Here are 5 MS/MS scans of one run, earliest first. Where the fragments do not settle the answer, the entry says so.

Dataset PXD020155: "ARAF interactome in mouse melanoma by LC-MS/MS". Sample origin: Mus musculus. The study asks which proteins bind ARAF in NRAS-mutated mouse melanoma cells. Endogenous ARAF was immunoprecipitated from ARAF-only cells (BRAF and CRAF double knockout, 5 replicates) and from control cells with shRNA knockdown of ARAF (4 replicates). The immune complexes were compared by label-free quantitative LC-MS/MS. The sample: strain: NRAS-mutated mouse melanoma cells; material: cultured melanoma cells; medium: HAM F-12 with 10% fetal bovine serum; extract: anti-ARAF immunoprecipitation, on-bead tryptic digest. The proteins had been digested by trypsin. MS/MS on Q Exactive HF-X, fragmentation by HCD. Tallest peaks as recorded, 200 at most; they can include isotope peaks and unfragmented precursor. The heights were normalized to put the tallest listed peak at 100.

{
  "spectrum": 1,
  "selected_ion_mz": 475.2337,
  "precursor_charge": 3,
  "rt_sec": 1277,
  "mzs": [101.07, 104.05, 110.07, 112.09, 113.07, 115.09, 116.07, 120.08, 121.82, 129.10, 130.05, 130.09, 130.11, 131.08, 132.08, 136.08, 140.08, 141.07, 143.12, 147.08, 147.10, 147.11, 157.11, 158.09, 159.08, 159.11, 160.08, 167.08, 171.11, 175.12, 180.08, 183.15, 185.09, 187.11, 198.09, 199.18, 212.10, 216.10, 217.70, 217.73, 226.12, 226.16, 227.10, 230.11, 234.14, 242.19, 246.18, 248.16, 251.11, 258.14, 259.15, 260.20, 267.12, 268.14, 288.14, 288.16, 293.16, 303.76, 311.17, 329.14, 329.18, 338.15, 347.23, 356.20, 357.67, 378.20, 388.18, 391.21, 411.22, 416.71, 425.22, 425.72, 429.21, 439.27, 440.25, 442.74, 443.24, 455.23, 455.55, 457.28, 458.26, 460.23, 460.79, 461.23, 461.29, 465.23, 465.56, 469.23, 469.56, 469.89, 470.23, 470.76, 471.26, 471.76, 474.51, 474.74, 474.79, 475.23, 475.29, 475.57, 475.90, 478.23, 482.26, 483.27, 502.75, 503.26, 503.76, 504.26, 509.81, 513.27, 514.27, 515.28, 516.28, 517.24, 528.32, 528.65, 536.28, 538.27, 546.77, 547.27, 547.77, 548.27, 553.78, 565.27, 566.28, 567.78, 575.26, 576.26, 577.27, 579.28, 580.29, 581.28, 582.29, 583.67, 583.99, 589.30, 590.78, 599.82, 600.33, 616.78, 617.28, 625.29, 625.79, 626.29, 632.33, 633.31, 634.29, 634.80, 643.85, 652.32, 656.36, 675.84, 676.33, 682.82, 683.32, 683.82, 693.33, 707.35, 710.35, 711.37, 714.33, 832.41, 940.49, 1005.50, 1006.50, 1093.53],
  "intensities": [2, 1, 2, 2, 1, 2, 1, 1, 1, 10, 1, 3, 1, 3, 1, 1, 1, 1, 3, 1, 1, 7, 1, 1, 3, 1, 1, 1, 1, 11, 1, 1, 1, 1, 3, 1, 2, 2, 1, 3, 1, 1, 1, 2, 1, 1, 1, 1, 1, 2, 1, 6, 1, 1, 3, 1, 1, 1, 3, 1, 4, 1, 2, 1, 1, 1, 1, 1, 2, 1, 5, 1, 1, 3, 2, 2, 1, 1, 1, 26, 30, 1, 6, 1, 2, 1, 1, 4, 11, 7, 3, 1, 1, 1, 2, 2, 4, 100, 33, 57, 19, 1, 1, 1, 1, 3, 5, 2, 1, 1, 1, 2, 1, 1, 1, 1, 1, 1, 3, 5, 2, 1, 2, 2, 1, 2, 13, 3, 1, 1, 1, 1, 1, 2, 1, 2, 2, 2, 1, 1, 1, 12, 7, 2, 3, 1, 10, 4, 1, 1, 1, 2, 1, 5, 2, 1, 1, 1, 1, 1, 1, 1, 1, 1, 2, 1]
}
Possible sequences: {"RSFSSQRPGMDR": "99%"}
Error: +0.4 ppm | Bond coverage: 8 of 11 | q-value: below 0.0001 | Protein's organism: Mus musculus | Measured neutral mass: 1422.679 Da
Peaks accounted for: y1 175.12 | y5 575.26 | y5(2+) 288.14 | y9(2+) 517.24 | y10(2+) 590.78 | y11(2+) 634.29 | b3 391.21 | b5 565.27 | b6 693.33 | b7(2+) 425.22 | b10(2+) 567.78 | b11(2+) 625.29 | y1-H2O 157.11 | y1-NH3 158.09 | y6-NH3 714.33 | y6-NH3(2+) 357.67 | b4-H2O 460.23 | b7-NH3(2+) 416.71 | b8-NH3(2+) 465.23 | b11-NH3(2+) 616.78 | precursor-H2O(3+) 469.23 | precursor-NH3(3+) 469.56 | precursor(3+) 475.23 | imm. Q 101.07 | imm. M 104.05 | imm. R-NH3 112.09 | imm. F 120.08 | b7(2+) M+1 425.72 | precursor-NH3(3+) M+1 469.89 | precursor-NH3(3+) M+2 470.23 | precursor(3+) M+1 475.57 | precursor(3+) M+2 475.90 | b5 M+1 566.28 | y5 M+1 576.26 | y5 M+2 577.27 | b11(2+) M+1 625.79 | b11(2+) M+2 626.29 | y11(2+) M+1 634.80

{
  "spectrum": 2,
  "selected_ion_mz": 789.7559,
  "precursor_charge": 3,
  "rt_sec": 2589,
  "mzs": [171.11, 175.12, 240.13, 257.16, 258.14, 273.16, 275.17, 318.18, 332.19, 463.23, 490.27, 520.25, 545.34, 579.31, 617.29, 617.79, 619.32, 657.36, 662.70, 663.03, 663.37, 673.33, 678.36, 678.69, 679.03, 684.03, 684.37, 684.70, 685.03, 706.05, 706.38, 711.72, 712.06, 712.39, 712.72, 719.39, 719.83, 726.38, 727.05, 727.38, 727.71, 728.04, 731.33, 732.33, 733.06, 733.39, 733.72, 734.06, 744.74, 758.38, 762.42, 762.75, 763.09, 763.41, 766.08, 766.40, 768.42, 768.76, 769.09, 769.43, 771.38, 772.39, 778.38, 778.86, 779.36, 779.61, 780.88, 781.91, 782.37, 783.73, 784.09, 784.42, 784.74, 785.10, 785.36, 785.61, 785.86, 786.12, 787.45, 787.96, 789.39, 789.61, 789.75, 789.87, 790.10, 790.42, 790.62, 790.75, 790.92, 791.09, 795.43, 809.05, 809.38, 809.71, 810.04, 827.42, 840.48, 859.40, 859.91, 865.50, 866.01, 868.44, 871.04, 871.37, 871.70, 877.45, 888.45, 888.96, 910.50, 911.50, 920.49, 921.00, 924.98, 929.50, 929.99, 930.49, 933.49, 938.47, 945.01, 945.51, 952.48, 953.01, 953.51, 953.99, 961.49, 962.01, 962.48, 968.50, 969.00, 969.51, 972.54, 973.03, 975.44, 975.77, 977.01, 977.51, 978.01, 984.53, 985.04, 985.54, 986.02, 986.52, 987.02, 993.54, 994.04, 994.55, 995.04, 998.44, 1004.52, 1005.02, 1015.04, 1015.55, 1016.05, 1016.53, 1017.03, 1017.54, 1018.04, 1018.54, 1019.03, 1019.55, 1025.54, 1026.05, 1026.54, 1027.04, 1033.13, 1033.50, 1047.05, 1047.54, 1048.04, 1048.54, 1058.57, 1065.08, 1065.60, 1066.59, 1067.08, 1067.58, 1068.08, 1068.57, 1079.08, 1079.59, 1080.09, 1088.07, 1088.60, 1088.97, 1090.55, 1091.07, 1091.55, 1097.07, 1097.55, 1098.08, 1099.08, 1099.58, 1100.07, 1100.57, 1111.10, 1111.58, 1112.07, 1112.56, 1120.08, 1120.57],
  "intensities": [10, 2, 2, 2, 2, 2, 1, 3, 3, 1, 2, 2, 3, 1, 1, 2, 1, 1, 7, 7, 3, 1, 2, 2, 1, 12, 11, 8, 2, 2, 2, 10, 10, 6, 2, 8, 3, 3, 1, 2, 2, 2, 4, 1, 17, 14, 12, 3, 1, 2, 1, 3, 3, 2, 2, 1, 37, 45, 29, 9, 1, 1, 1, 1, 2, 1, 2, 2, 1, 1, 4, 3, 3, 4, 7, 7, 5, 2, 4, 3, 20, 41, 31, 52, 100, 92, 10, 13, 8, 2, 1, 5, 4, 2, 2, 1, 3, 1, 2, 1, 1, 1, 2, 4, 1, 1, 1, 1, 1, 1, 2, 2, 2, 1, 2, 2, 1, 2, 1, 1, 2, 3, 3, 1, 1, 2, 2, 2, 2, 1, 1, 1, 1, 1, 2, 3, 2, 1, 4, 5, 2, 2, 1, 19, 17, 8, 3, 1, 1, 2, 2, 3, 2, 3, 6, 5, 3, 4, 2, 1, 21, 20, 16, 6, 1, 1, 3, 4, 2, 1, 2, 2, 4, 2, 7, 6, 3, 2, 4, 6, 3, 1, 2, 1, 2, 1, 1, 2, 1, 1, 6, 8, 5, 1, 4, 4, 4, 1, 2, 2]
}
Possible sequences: {"AVFPSIVGRPRHQGVM(+15.99)VGMGQK": "90%"}
Error: -0.2 ppm | Bond coverage: 11 of 21 | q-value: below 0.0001 | Measured neutral mass: 2366.246 Da
Peaks accounted for: y2 275.17 | y3 332.19 | y4 463.23 | y5 520.25 | y6 619.32 | y15(2+) 827.42 | y17(2+) 933.49 | y18(2+) 977.01 | y19(2+) 1025.54 | y19(3+) 684.03 | y20(2+) 1099.08 | y20(3+) 733.06 | y21(3+) 766.08 | b2 171.11 | b3 318.18 | b18(2+) 953.01 | b20(2+) 1047.05 | y2-H2O 257.16 | y2-NH3 258.14 | y15-CH4SO(2+) 795.43 | y16-NH3(2+) 868.44 | y17-NH3(2+) 924.98 | y18-NH3(2+) 968.50 | y19-CH4SO(2+) 993.54 | y19-H2O(2+) 1016.53 | y19-NH3(2+) 1017.03 | y20-CH4SO(2+) 1067.08 | precursor-CH4SO(3+) 768.42 | precursor-NH3(3+) 784.09 | y19(3+) M+1 684.37 | y19(3+) M+2 684.70 | y19(3+) M+3 685.03 | y20(3+) M+1 733.39 | y20(3+) M+2 733.72 | y20(3+) M+3 734.06 | precursor-CH4SO(3+) M+1 768.76 | precursor-CH4SO(3+) M+2 769.09 | precursor-CH4SO(3+) M+3 769.43 | precursor-NH3(3+) M+1 784.42 | b18(2+) M+1 953.51 | y18-NH3(2+) M+1 969.00 | y18-NH3(2+) M+2 969.51 | y18(2+) M+1 977.51 | y18(2+) M+2 978.01 | y19-CH4SO(2+) M+1 994.04 | y19-CH4SO(2+) M+2 994.55 | y19-NH3(2+) M+1 1017.54 | y19-NH3(2+) M+2 1018.04 | y19-NH3(2+) M+3 1018.54 | y19(2+) M+1 1026.05 | y19(2+) M+2 1026.54 | y19(2+) M+3 1027.04 | b20(2+) M+1 1047.54 | b20(2+) M+2 1048.04 | b20(2+) M+3 1048.54 | y20-CH4SO(2+) M+1 1067.58 | y20-CH4SO(2+) M+2 1068.08 | y20-CH4SO(2+) M+3 1068.57 | y20(2+) M+1 1099.58

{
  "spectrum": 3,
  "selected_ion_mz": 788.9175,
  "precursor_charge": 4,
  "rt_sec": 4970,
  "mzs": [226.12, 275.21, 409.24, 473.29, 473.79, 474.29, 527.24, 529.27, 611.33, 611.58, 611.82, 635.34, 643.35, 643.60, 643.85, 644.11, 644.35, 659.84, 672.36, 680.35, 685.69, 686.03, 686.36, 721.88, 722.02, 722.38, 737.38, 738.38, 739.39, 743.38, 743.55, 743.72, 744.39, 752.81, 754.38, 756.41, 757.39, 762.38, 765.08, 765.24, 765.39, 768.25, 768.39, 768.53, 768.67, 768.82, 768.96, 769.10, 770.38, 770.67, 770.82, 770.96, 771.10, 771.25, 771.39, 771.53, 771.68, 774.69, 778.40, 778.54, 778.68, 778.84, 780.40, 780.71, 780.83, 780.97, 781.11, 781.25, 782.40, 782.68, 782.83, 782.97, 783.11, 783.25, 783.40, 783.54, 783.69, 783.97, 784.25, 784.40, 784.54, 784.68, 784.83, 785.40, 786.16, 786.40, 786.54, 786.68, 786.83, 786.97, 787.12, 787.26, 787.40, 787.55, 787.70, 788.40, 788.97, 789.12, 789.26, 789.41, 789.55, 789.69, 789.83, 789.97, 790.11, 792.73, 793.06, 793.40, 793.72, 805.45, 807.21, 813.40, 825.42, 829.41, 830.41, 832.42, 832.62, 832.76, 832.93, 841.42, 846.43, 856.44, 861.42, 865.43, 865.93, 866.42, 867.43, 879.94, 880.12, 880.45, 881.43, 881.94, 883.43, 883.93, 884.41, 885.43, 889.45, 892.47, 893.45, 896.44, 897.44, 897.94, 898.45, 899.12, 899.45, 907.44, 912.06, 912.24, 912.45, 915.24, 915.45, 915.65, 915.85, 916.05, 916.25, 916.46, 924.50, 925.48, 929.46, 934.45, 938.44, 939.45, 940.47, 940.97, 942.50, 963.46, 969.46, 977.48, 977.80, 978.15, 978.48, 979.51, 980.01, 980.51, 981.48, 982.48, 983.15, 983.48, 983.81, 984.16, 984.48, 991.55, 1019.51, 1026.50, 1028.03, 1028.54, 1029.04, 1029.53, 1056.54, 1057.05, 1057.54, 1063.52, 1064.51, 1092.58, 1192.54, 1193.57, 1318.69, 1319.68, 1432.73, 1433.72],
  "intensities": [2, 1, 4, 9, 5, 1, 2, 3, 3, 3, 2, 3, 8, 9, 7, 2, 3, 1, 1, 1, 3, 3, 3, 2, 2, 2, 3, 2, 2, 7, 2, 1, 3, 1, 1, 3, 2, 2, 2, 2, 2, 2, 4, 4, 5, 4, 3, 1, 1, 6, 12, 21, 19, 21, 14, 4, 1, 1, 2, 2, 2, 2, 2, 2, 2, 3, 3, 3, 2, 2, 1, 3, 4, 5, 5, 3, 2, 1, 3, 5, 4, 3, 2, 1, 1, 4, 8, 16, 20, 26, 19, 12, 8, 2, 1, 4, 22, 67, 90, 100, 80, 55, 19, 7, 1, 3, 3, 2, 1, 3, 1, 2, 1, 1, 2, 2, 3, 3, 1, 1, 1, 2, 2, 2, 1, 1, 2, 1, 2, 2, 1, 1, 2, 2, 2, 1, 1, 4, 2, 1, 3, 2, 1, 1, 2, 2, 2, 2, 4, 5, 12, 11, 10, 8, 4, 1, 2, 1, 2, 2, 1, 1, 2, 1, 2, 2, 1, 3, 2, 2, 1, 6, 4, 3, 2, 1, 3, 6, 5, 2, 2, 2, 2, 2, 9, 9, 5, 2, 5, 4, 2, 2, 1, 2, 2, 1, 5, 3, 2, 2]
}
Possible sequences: {"WAQSGLIVSVGPPVESINPETVSGLSTGDKK": "90%"}
Error: +0.2 ppm | Bond coverage: 15 of 30 | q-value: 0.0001 | Protein's organism: Mus musculus | Measured neutral mass: 3151.641 Da
Peaks accounted for: y2 275.21 | y6 635.34 | y8 805.45 | y9 892.47 | y10 991.55 | y11 1092.58 | y12(2+) 611.33 | y13 1318.69 | y13(2+) 659.84 | y14 1432.73 | y17(2+) 881.43 | y19(2+) 979.51 | y20(2+) 1028.03 | y20(3+) 685.69 | y21(2+) 1056.54 | b7 756.41 | b9 942.50 | y20-NH3(2+) 1019.51 | b7-NH3 739.39 | b9-H2O 924.50 | b9-NH3 925.48 | y20(3+) M+1 686.03 | y20(3+) M+2 686.36 | y17(2+) M+1 881.94 | y19(2+) M+1 980.01 | y19(2+) M+2 980.51 | y20(2+) M+1 1028.54 | y20(2+) M+2 1029.04 | y20(2+) M+3 1029.53 | y21(2+) M+1 1057.05 | y13 M+1 1319.68

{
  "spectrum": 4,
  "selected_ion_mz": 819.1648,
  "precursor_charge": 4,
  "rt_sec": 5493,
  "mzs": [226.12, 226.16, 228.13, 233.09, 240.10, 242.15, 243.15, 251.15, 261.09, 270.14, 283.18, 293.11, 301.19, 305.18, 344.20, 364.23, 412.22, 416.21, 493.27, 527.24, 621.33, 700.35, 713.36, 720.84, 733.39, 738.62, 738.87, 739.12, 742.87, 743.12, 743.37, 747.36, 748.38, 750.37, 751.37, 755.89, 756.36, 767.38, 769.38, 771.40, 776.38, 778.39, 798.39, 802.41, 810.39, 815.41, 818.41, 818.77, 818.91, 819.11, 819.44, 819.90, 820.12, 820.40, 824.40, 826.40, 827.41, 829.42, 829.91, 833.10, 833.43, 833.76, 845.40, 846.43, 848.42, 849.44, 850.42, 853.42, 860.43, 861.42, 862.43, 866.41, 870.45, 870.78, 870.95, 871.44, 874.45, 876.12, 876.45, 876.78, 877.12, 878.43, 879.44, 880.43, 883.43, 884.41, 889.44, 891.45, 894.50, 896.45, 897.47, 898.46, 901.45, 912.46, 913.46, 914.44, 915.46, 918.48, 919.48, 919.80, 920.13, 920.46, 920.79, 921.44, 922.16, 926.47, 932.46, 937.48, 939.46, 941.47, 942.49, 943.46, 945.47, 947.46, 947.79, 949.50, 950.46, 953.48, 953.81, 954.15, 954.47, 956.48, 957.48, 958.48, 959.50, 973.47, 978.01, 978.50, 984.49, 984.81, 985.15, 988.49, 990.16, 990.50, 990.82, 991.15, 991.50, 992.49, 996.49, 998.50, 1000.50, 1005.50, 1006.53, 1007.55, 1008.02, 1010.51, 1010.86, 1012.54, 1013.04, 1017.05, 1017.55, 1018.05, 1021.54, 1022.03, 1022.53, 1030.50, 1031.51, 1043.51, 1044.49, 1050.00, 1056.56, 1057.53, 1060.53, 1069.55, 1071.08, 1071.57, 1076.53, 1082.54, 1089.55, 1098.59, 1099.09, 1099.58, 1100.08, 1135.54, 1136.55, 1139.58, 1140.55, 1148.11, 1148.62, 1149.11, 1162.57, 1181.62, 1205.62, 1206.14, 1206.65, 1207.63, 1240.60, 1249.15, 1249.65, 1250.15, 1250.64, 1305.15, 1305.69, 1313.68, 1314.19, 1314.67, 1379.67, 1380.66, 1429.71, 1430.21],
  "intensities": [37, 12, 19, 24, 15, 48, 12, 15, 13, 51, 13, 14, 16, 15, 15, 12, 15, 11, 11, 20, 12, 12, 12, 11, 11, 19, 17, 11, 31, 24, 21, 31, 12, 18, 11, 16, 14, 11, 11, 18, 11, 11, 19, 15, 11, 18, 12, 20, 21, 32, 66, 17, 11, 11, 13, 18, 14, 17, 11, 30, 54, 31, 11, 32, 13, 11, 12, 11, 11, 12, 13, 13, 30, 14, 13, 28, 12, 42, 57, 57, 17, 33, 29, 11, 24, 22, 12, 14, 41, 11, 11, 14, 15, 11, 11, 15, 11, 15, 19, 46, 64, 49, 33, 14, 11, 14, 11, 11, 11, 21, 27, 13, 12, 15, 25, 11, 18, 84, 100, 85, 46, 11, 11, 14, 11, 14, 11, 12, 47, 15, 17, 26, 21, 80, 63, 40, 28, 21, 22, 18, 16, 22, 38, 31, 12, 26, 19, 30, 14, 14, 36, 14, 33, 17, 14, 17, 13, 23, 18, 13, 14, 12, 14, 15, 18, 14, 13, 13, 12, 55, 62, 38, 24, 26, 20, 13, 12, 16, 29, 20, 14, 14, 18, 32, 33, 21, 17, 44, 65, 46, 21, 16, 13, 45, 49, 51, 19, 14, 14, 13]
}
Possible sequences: {"SSLQTMESDVYTEVRELVSLKQEQQAFK": "90%"}
Error: +2.0 ppm | Bond coverage: 14 of 27 | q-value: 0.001 | Protein's organism: Mus musculus | Measured neutral mass: 3272.630 Da
Peaks accounted for: y4 493.27 | y5 621.33 | y6 750.37 | y7 878.43 | y8 1006.53 | y11 1305.69 | y17(2+) 1017.05 | y18(2+) 1098.59 | y19(2+) 1148.11 | y20(2+) 1205.62 | y21(2+) 1249.15 | y21(3+) 833.10 | y22(2+) 1313.68 | y22(3+) 876.12 | y23(3+) 919.80 | y24(2+) 1429.71 | y24(3+) 953.48 | b4 416.21 | y7-H2O 860.43 | y7-NH3 861.42 | y22-NH3(2+) 1305.15 | b3-H2O 270.14 | y6 M+1 751.37 | y21(3+) M+1 833.43 | y21(3+) M+2 833.76 | y22(3+) M+1 876.45 | y22(3+) M+2 876.78 | y22(3+) M+3 877.12 | y7 M+1 879.44 | y23(3+) M+1 920.13 | y23(3+) M+2 920.46 | y23(3+) M+3 920.79 | y18(2+) M+1 1099.09 | y18(2+) M+2 1099.58 | y18(2+) M+3 1100.08 | y19(2+) M+1 1148.62 | y21(2+) M+1 1249.65 | y21(2+) M+2 1250.15 | y21(2+) M+3 1250.64 | y22(2+) M+1 1314.19 | y24(2+) M+1 1430.21

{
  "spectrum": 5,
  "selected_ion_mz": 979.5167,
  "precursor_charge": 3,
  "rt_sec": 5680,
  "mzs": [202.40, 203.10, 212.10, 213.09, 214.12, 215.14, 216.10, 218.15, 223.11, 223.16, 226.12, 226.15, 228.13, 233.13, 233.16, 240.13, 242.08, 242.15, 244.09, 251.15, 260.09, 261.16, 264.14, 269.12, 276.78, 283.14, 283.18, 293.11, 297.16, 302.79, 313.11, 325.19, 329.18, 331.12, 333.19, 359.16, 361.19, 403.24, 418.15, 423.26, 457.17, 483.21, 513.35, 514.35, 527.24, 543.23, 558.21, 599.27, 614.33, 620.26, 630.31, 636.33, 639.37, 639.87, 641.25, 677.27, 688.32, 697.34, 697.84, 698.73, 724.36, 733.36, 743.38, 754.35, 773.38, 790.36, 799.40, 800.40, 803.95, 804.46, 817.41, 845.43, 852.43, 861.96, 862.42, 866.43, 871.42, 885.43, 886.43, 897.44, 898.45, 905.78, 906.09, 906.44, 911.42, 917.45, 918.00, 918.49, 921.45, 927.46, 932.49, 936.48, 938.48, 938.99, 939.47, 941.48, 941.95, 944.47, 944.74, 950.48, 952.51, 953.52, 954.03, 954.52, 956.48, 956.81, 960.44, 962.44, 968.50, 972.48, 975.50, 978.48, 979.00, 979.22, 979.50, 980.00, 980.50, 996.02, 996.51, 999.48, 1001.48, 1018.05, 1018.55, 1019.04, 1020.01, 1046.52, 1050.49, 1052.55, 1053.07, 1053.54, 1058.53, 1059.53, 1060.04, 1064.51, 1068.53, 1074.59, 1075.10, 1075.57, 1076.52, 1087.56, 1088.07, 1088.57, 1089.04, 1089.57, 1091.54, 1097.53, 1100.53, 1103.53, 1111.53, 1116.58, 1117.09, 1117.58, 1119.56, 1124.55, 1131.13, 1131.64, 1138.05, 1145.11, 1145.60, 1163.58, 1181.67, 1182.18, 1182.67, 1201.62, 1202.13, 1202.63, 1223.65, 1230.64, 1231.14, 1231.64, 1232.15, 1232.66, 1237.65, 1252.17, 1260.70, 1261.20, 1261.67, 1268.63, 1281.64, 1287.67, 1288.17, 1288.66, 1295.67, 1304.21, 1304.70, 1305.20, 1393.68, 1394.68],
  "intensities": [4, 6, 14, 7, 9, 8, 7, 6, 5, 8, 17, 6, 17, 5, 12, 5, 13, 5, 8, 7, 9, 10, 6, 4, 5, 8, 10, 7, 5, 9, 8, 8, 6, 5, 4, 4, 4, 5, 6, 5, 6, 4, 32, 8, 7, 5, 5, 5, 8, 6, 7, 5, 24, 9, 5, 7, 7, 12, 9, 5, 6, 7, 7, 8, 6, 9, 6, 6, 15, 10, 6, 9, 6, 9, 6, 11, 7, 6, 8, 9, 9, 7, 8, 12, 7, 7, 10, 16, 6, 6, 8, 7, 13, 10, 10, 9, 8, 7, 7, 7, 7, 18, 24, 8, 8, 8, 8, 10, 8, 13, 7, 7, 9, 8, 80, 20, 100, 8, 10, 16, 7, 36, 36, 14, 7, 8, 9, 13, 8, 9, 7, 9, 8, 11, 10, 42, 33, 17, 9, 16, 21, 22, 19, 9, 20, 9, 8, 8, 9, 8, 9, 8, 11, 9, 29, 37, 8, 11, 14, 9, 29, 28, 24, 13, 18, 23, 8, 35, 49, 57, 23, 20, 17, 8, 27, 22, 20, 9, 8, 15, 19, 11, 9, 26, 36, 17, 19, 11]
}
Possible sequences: not identified
Measured neutral mass: 2935.528 Da